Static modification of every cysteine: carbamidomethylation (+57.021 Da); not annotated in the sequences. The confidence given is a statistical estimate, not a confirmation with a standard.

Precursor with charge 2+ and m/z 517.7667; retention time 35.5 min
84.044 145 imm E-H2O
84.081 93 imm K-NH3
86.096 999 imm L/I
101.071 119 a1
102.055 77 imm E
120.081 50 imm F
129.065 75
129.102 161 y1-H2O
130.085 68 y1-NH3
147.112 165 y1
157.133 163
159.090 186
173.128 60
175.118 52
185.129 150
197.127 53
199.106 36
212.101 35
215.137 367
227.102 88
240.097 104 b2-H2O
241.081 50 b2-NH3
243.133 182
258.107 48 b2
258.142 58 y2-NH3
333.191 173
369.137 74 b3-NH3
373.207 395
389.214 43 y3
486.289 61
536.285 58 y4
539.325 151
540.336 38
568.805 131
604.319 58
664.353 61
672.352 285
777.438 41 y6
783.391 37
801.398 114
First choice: QEQIFNQK
Probability: 0.80

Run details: Sample origin: Saccharomyces cerevisiae. Benchmark study testing how statistical analysis affects the detection of differentially abundant proteins in label-free LC-MS/MS. Four samples with a constant yeast tryptic digest background were spiked with six proteins at different known amounts, and each sample was analysed in three acquisitions. This project holds the OpenMS analysis exported to mzTab. Recorded for this sample: strain: S288c (ATCC 204508); material: tryptic digest of whole cells with spiked-in protein digests; spike-in mixture: sample 1. The proteins underwent trypsin digestion. Mass spectrometer Q Exactive, fragmentation HCD.